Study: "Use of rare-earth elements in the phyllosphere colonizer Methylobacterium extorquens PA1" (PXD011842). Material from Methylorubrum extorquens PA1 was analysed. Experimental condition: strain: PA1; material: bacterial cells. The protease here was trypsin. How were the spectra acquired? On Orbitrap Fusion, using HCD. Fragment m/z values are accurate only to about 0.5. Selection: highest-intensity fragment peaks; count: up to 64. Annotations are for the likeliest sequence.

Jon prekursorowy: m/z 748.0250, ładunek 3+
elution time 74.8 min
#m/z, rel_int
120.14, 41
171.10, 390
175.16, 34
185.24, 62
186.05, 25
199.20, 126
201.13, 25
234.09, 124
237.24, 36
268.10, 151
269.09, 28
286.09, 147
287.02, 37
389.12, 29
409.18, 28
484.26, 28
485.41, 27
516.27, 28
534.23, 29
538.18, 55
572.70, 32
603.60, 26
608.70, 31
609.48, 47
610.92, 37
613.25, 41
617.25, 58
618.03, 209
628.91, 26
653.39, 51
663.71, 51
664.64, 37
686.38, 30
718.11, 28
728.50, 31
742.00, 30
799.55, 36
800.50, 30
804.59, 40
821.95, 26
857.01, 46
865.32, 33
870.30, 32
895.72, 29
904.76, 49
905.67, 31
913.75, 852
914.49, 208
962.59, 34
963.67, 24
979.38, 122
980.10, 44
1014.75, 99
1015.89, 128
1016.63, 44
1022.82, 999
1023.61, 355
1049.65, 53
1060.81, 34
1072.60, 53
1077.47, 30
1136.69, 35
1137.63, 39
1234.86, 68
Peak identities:
- y1 +R, 175.16
- y3 +AY, 409.18
- y4 +E, 538.18
- y11++, 728.50
- y14++ +PSW, 913.75
- y15++ +M, 979.38
- y16++ +S, 1022.82
- b2 +VV, 199.20
- b3 +S, 286.09
- b3-H2O, 268.10
- a2, 171.10
- immonium F, 120.14
Peptide call: VVSMPSWELFERQDEAYR (confidence 99%)
Monoisotopic mass: 2241.0525 Da
Explained intensity: 51%
Protein's organism: Methylorubrum extorquens
Residues whose order the peaks leave open: P5-W7, E8-D14, A16-Y17